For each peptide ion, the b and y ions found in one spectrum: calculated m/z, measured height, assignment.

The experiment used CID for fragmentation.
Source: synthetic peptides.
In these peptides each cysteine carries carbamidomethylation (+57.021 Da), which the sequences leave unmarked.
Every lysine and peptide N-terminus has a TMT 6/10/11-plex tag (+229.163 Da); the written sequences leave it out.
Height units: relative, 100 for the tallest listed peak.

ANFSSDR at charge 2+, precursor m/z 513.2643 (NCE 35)
851.410   100 (b6); 736.383   10 (b5); 725.321   10 (y6); 649.351   17 (b4); 611.278   13 (y5); 562.319   16 (b3); 464.210   5 (y4); 415.250   9 (b2)
377.178   2 (y3); 363.164   1 (y6++); 301.207   7 (b1); 290.146   2 (y2); 175.119   38 (y1)

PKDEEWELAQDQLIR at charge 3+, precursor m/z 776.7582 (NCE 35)
1644.786   2 (y13); 1529.759   12 (y12); 1485.799   1 (b8); 1400.717   4 (y11); 1372.715   3 (b7); 1271.674   9 (y10); 1243.672   2 (b6); 1085.595   34 (y9)
1077.578   21 (b14++); 1057.593   5 (b5); 1021.036   18 (b13++); 1001.526   2 (y14++); 964.494   20 (b12++); 956.552   26 (y8); 928.550   6 (b4); 900.464   68 (b11++)
843.468   34 (y7); 842.951   8 (b10++); 799.508   6 (b3); 778.922   2 (b9++); 765.383   2 (y12++); 743.403   56 (b8++); 686.861   100 (b7++); 644.373   10 (y5)
622.340   22 (b6++); 529.346   70 (y4); 464.779   13 (b4++); 401.287   21 (y3); 400.258   56 (b3++); 342.744   3 (b2++); 288.203   2 (y2)

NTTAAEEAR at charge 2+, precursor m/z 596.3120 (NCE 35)
1017.505   20 (b8); 946.468   100 (b7); 848.411   16 (y8); 817.425   54 (b6); 747.363   12 (y7); 688.383   19 (b5); 646.315   6 (y6); 617.346   19 (b4)
575.278   13 (y5); 546.308   9 (b3); 504.241   2 (y4); 445.261   8 (b2); 375.199   21 (y3); 344.213   10 (b1); 246.156   63 (y2); 175.119   6 (y1)

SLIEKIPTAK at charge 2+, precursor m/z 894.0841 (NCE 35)
1470.966   3 (y9); 1411.892   9 (b9); 1357.882   6 (y8); 1340.855   4 (b8); 1244.798   14 (y7); 1142.755   69 (b6); 1115.755   22 (y6); 1029.671   54 (b5)
758.497   20 (y5); 735.987   10 (y9++); 706.450   4 (b9++); 679.445   7 (y8++); 672.413   17 (b4); 670.931   6 (b8++); 645.413   100 (y4); 622.903   5 (y7++)
571.881   11 (b6++); 558.381   16 (y6++); 548.361   4 (y3); 543.370   14 (b3); 515.339   8 (b5++); 447.313   10 (y2); 430.286   13 (b2); 376.276   23 (y1)
317.202   6 (b1)